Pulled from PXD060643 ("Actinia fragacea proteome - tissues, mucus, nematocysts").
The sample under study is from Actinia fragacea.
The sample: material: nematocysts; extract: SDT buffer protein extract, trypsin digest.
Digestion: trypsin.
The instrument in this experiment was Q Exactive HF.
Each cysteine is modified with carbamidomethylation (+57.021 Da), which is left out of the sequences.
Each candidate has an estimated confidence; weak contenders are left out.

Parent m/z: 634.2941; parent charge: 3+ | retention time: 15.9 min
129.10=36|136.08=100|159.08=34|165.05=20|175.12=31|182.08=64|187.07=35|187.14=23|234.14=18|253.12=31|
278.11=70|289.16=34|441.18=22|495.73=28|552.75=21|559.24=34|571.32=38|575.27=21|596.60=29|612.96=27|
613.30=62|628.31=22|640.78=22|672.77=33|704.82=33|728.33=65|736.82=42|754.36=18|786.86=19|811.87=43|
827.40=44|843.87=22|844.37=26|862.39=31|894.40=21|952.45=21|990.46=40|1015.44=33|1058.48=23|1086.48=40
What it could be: {"ITDVKEEDSNRYEM[+15.9949]R": "90%"}
Error: -1.5 ppm
Bonds covered: 5 of 14
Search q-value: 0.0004
Protein match: Uncharacterized protein LOC116286621 (LOC116286621, A0A6P8GZW3)
Location: 110-124
Stretches of unproven order: D3-V4, E6-M14
Ion assignments:
immonium Y	136.08
y13-CH4SO++	811.87
y11++	736.82
y11-CH4SO++	704.82
y10++	672.77
y1+	175.12
y14-CH4SO++	862.39
y14+++	596.60
parent-CH4SO+++	612.96
y13++ isotope	844.37
a2+	187.14
y10-CH4SO++	640.78
y13++	843.87
y14++	894.40